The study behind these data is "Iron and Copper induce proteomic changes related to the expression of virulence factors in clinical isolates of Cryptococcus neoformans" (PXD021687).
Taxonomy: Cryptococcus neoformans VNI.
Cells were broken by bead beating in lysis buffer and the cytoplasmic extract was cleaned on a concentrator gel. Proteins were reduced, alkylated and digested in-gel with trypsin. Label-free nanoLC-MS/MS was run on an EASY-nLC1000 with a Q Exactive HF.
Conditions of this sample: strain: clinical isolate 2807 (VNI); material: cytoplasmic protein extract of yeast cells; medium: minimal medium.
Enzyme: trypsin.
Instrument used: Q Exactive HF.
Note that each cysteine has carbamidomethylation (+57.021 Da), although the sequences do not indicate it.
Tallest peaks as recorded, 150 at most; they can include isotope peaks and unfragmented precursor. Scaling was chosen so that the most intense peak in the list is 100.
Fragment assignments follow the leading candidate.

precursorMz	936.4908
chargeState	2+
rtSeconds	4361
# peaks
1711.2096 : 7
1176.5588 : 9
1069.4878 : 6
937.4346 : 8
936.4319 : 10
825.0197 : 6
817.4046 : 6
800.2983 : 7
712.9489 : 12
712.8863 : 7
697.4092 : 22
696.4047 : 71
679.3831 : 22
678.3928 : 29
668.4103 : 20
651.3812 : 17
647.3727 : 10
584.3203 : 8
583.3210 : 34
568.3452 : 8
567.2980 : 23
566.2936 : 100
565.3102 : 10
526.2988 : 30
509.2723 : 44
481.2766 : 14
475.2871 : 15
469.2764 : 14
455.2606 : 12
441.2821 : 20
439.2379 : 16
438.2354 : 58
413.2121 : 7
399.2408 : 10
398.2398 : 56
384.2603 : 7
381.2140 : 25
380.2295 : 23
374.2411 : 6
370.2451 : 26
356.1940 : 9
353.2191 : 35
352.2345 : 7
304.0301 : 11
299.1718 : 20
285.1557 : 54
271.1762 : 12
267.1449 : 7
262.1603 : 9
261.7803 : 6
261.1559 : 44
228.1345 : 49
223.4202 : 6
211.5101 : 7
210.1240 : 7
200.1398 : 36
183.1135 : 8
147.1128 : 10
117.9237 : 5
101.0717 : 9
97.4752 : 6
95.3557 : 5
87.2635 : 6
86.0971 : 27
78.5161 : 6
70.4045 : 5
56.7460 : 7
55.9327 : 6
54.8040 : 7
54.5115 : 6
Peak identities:
mz,ion
566.2936,b7-NH3+
696.4047,b8+
438.2354,b5-NH3+
398.2398,b4+
285.1557,b3+
228.1345,b2+
261.1559,y2+
509.2723,b6-NH3+
200.1398,a2+
583.3210,b7+
526.2988,b6+
678.3928,b8-H2O+
86.0971,imm(L/I)
370.2451,a4+
381.2140,b4-NH3+
380.2295,b4-H2O+
567.2980,b7-NH3+ isotope
697.4092,b8+ isotope
679.3831,b8-NH3+
668.4103,a8+
299.1718,internal-GIGA
439.2379,b5-NH3+ isotope
475.2871,y4+
455.2606,b5+
147.1128,y1+
565.3102,b7-H2O+
399.2408,b4+ isotope
647.3727,y6+
101.0717,a1+
262.1603,y2+ isotope
584.3203,b7+ isotope
210.1240,b2-H2O+
267.1449,b3-H2O+
374.2411,y3+
Match: QVGIGAGIPETSDATTINK (99%)
Theoretical neutral mass: 1870.9636 Da | Error: +1.8 ppm | Matched intensity: 74% | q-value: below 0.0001 | From protein: acetyl-CoA C-acetyltransferase (CNAG_02918, J9VME3) | Residues: 86-104 | Taxon: Cryptococcus neoformans | Observed mass: 1870.967 Da | Order taken from the database: Q1-V2, P9-D13, A14-T15